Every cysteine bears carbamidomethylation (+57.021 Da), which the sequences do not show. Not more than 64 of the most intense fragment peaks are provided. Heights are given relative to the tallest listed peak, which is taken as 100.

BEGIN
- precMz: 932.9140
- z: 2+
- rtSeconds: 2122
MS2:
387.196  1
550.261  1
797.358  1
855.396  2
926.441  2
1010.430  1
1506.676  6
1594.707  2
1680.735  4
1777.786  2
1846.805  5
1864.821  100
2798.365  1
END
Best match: SPSSPVSCHATGFYPDR
Estimated confidence: high
Not ruled out: n/a
Modifications: only the fixed ones
Calculated mass: 1863.8210 Da
Precursor error: -4.0 ppm
Cleavages seen: 8 of 16
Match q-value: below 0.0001
Measured neutral mass: 1863.813 Da
Fragment assignments: {"y3": 387.196, "y4": 550.261, "y7": 855.396, "y8": 926.441, "y13": 1506.676, "y14^2": 797.358, "y15": 1680.735, "y16": 1777.786, "b10": 1010.430, "parent": 1864.821}

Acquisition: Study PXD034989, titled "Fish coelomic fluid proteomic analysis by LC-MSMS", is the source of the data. The peptides come from proteins digested with trypsin. Instrument for these spectra: timsTOF Pro.